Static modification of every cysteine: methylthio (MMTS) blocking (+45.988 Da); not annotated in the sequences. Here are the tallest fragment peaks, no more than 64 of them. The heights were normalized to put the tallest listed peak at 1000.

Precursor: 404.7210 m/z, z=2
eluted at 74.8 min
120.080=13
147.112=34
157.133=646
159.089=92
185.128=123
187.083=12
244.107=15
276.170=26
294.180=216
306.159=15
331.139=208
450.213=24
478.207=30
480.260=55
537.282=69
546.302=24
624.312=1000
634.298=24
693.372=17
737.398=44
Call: ALSGWFK [50%] or AISGWFK [50%]
Precursor neutral mass: 807.427 Da
Assigned peaks (best match): immonium F = 120.08, y1 = 147.11, a2 = 157.13, immonium W = 159.09, b2 = 185.13, GW internal = 244.11, y2-H2O = 276.17, y2 = 294.18, SGW internal = 331.14, SGWF internal = 478.21, y3 = 480.26, y4 = 537.28, y5 = 624.31, y6 = 737.40

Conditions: The proteins underwent trypsin digestion. MS/MS acquired on LTQ Orbitrap Elite.